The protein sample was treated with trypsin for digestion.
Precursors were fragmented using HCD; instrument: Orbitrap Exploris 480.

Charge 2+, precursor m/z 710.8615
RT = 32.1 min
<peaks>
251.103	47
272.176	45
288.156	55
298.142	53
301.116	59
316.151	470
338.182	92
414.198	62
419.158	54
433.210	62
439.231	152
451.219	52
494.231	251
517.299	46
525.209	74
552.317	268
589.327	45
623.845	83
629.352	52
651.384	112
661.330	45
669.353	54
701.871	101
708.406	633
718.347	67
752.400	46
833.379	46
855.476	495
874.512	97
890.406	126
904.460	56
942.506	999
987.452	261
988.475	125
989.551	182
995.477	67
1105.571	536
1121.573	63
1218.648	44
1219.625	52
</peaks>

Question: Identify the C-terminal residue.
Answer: Arginine, i.e. R.

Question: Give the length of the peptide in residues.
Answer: Number of residues: 12.

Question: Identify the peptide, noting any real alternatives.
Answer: SDLYSFGVLTYR (0.99)

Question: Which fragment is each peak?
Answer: 251.103 is int(YS); 288.156 is a3; 298.142 is b3-H2O; 316.151 is b3; 338.182 is y2; 439.231 is y3; 552.317 is y4; 651.384 is y5; 708.406 is y6; 855.476 is y7; 942.506 is y8; 1105.571 is y9; 1218.648 is y10

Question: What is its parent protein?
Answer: Serine/threonine-protein kinase pkn2 (pkn2, P54736), residues 198 to 209; the same sequence is also encoded elsewhere (other genes: 2).